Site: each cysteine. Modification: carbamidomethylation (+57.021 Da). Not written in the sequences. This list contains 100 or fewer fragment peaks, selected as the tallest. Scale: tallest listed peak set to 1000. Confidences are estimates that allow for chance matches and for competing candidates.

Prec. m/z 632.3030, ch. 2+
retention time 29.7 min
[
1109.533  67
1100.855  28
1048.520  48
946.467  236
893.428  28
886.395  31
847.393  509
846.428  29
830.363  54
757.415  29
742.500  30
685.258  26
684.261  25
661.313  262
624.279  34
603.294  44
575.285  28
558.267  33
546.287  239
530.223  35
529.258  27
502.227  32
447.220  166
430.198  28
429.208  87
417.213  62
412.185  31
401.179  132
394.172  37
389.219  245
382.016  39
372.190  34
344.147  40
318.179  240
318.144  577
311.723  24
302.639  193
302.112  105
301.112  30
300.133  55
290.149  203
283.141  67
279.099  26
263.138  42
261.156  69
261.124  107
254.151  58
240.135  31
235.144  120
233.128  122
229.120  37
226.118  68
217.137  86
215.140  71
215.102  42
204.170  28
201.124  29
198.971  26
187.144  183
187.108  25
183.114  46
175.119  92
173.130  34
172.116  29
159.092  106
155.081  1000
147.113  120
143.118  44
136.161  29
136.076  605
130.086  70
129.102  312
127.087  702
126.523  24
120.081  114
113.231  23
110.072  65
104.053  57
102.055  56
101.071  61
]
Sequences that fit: {"GPYVWDVEGNK": "almost certain"}
Formula: C58H82N14O18; Calculated mass: 1262.5932 Da; Error: -1.3 ppm; Matched intensity: 78%; Backbone bonds with an ion: 9 of 10; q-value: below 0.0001; Protein's organism: Echinococcus multilocularis; Residues the ladder does not order: G1-P2
Fragment ions:
mz,ion
147.113,y1
261.156,y2
318.179,y3
447.220,y4
546.287,y5
661.313,y6
847.393,y7
946.467,y8
1109.533,y9
155.081,b2
318.144,b3
417.213,b4
603.294,b5
129.102,y1-H2O
130.086,y1-NH3
429.208,y4-H2O
430.198,y4-NH3
529.258,y5-NH3
830.363,y7-NH3
300.133,b3-H2O
127.087,a2
290.149,a3
389.219,a4
187.108,int DV-CO
201.124,int VE-CO
215.102,int DV
229.120,int VE
233.128,int PY-CO
235.144,int YV-CO
261.124,int PY
263.138,int YV
301.112,int EGN
302.112,int WD
344.147,int DVE
401.179,int VWD
530.223,int WDVE
102.055,Imm-E
136.076,Imm-Y
159.092,Imm-W

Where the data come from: The sample was sourced from Echinococcus multilocularis. Sample details: material: metacestode vesicle tissue; method: nanoLC C18, Q Exactive, data-dependent label-free. Proteins were digested with trypsin. Frag. method: HCD.